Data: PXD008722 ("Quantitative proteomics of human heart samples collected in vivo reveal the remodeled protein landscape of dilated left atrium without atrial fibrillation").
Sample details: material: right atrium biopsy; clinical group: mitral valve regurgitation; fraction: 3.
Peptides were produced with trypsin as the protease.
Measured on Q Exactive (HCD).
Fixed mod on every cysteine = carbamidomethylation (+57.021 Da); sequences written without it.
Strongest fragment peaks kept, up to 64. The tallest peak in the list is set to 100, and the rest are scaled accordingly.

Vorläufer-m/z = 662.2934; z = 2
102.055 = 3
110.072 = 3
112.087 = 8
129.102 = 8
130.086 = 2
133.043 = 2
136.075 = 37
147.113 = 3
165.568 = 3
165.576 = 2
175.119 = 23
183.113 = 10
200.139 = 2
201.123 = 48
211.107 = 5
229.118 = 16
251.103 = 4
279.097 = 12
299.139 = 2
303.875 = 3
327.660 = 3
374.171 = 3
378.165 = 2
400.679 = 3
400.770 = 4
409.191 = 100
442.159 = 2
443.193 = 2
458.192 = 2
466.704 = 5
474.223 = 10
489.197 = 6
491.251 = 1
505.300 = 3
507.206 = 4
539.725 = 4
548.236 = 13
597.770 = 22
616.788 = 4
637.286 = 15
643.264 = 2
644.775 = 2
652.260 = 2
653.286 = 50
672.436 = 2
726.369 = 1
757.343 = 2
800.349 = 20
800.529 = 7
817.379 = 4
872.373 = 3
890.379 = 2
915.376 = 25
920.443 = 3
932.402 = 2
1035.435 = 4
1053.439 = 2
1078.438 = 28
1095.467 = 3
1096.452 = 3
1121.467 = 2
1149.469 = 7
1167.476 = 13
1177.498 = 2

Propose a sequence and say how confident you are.
EVYDYYCRR, 0.99

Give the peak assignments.
409.191  y5++
653.286  p-H2O++
201.123  a2
136.075  Imm-Y
1078.438  y7-NH3
915.376  y6-NH3
175.119  y1
597.770  y8++
800.349  y5-NH3
229.118  b2
637.286  y4-NH3
548.236  y7++
279.097  int(YD)
474.223  y3-NH3
112.087  Imm-R-NH3
1149.469  b8
489.197  b4-H2O
211.107  b2-H2O
466.704  y6++
251.103  int(YD-CO)
817.379  y5
539.725  y7-NH3++
507.206  b4
102.055  a1
1095.467  y7
374.171  b3-H2O
327.660  y4++
400.679  y5-NH3++
932.402  y6
643.264  int(YYCR)
458.192  y6-NH3++
652.260  b5-H2O
442.159  int(YDY)
1121.467  a8
378.165  int(VYD)
1177.498  y8-NH3
133.043  Imm-C(cam)
491.251  y3

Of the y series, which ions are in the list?
y1, y3, y4, y5, y6, y7 and y8.

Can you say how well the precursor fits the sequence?
The theoretical m/z is 662.2930, which gives an error of +0.7 ppm.

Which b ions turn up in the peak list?
b2, b4 and b8.

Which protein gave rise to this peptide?
Titin (TTN, Q8WZ42), residues 32590 to 32598.